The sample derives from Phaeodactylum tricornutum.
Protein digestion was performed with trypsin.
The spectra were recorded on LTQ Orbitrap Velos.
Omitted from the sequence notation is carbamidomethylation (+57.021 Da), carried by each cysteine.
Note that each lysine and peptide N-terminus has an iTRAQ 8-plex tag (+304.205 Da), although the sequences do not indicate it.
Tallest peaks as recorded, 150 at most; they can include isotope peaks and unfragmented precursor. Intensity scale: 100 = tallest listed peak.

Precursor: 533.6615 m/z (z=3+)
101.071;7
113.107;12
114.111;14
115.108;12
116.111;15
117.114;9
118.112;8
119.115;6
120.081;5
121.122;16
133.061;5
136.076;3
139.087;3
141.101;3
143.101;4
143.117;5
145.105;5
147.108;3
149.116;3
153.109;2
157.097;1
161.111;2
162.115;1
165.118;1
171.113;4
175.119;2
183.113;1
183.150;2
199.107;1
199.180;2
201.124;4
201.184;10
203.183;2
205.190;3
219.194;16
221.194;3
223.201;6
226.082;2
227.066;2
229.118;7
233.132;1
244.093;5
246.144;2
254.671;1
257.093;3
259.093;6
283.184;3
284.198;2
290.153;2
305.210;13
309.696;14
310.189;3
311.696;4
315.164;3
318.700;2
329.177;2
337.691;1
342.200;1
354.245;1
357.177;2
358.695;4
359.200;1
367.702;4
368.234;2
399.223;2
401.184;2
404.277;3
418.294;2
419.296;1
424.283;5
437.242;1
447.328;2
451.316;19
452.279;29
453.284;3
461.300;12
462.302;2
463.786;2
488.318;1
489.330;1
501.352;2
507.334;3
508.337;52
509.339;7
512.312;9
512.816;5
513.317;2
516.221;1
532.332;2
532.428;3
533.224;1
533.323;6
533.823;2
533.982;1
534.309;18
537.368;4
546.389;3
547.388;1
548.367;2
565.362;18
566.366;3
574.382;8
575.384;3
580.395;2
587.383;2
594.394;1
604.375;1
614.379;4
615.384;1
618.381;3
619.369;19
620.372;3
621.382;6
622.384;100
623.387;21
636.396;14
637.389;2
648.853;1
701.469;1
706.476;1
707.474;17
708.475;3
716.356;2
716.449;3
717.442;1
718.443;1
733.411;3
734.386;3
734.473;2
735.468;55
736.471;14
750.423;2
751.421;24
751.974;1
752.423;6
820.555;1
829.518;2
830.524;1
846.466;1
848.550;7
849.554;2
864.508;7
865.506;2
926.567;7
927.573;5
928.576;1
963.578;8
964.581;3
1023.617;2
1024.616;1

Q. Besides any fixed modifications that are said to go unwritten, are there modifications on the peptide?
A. The answer is no.

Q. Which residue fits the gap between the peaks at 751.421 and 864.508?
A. The observed gap, 113.087, agrees with the residue mass of leucine or isoleucine (L/I), 113.084.

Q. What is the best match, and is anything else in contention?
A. FLGILDQGK (very high, 99%)

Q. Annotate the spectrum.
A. Imm-Q = 101.071 | tag reporter = 113.107 | tag reporter = 114.111 | tag reporter = 115.108 | tag reporter = 116.111 | tag reporter = 117.114 | tag reporter = 118.112 | tag reporter = 119.115 | tag reporter = 121.122 | int LG-CO = 143.117 | int LG = 171.113 | int LD-CO = 201.124 | int LD = 229.118 | int DQ = 244.093 | y2^2 = 254.671 | int LGI = 284.198 | cleaved tag = 305.210 | y3-NH3^2 = 310.189 | y3^2 = 318.700 | int ILD = 342.200 | int LDQ = 357.177 | y4-NH3^2 = 367.702 | int GILD = 399.223 | a1 = 424.283 | y1 = 451.316 | b1 = 452.279 | b1+i = 453.284 | y2 = 508.337 | y2+i = 509.339 | a2 = 537.368 | b2 = 565.362 | b2+i = 566.366 | a3 = 594.394 | b3-H2O = 604.375 | y3-H2O = 618.381 | y3-NH3 = 619.369 | y3-NH3+i = 620.372 | b3 = 622.384 | b3+i = 623.387 | y3 = 636.396 | a4 = 707.474 | a4+i = 708.475 | y4-H2O = 733.411 | b4 = 735.468 | b4+i = 736.471 | y4 = 751.421 | y4+i = 752.423 | a5 = 820.555 | b5 = 848.550 | b5+i = 849.554 | y5 = 864.508 | y5+i = 865.506 | b6 = 963.578 | b6+i = 964.581